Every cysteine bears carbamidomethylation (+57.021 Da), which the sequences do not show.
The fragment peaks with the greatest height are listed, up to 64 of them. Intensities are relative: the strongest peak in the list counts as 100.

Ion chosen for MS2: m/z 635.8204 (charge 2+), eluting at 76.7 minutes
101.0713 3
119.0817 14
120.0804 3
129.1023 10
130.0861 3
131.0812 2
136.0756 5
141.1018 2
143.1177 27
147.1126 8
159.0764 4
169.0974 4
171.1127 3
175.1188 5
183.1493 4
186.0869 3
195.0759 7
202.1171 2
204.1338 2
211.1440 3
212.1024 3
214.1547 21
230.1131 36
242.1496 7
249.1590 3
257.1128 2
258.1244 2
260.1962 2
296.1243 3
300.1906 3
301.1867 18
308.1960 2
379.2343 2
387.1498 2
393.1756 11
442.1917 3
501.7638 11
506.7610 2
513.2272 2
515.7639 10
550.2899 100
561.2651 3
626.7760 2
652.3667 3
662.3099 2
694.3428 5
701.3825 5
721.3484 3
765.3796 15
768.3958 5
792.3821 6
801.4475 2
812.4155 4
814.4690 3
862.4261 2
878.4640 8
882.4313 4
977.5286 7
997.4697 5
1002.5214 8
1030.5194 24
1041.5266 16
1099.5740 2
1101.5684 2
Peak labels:
230.1131 → b2
1041.5266 → y9
765.3796 → y7
393.1756 → b3
129.1023 → y1-H2O
878.4640 → y8
147.1126 → y1
977.5286 → y9-CH4SO
694.3428 → y6
701.3825 → y7-CH4SO
136.0756 → immonium Y
814.4690 → y8-CH4SO
212.1024 → b2-H2O
101.0713 → immonium Q
130.0861 → y1-NH3
202.1171 → a2
Interpretation: TQYIAAM[Oxidation]ETVK
Certainty: 99%
Mods: oxidation on M7 | Error: -1.0 ppm | Matched intensity: 28% | Cleavages seen: 5 of 10 | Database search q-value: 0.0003 | Measured neutral mass: 1269.626 Da | Order not shown by the fragments: T1-Q2, A6-V10

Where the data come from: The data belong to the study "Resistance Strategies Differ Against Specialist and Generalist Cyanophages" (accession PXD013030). Proteolytic enzyme: trypsin. Spectra from Q Exactive, fragmentation method HCD.